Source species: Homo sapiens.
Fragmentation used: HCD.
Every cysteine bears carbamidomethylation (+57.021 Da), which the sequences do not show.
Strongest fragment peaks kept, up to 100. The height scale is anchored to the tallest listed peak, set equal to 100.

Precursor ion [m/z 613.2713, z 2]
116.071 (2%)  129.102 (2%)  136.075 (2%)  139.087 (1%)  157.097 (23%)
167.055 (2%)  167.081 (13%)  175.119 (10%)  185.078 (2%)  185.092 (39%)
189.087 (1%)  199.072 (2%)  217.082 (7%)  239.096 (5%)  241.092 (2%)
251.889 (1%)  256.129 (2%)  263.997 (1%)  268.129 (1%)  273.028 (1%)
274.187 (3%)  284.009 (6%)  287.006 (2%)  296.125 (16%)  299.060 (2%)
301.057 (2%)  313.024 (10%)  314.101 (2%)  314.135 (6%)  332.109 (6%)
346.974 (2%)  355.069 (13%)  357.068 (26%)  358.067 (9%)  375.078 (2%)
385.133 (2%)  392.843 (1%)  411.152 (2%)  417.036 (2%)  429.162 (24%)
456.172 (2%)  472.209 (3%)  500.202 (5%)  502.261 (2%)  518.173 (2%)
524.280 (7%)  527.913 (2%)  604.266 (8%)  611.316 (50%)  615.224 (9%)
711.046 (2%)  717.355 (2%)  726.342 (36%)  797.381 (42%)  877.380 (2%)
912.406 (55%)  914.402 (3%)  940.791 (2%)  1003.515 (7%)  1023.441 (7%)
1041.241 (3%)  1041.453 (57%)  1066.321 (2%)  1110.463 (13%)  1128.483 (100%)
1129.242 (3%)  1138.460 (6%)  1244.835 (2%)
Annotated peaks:
175.12,y1
274.19,y2
524.28,y4
611.32,y5
726.34,y6
797.38,y7
912.41,y8
1041.45,y9
1128.48,y10
185.09,b2
314.14,b3
429.16,b4
500.20,b5
615.22,b6
1023.44,y9-H2O
1110.46,y10-H2O
167.08,b2-H2O
296.13,b3-H2O
411.15,b4-H2O
157.10,a2
604.27,prec-H2O++
189.09,internal SE-CO
199.07,internal SE-H2O
217.08,internal SE
314.10,internal SED-H2O
332.11,internal SED
136.08,imm. Y
First choice: PSEDADSSYVR
How sure: 0.99
PTMs: none
Mass error: +1.8 ppm
Bond coverage: 9 of 10
Protein: Sprouty-related, EVH1 domain-containing protein 2 (SPRED2, Q7Z698)
Protein positions: 243-253
Taxon: Homo sapiens
Precursor neutral mass: 1224.528 Da
Stretches of unproven order: S8-Y9